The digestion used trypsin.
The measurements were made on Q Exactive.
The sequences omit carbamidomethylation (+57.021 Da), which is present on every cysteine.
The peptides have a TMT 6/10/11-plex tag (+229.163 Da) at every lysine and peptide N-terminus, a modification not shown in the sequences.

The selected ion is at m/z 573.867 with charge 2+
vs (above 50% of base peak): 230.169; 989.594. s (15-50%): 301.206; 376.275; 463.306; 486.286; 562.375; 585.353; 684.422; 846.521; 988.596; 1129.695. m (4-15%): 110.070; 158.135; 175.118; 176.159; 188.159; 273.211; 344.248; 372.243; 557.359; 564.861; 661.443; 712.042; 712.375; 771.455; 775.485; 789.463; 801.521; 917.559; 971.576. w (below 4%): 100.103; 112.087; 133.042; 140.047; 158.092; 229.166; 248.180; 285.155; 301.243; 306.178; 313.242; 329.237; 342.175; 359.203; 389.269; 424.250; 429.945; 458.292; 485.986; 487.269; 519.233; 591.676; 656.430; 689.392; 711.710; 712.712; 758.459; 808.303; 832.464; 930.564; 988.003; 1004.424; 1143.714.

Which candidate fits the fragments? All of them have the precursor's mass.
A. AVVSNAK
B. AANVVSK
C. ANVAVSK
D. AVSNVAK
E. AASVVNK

B, namely AANVVSK. Ion matches (b and y): 4 for A, 12 for B, 8 for C, 4 for D and 6 for E.

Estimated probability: 99%
Peak identities:
mz,ion
230.169,tag ion
463.306,y2
486.286,b3
585.353,b4
562.375,y3
301.206,b1
684.422,b5
846.521,y6
376.275,y1
273.211,a1
372.243,b2
775.485,y5
557.359,a4
771.455,b6
661.443,y4
344.248,a2
564.861,precursor-H2O 2+
458.292,a3
758.459,y5-NH3
656.430,a5
285.155,int. ANV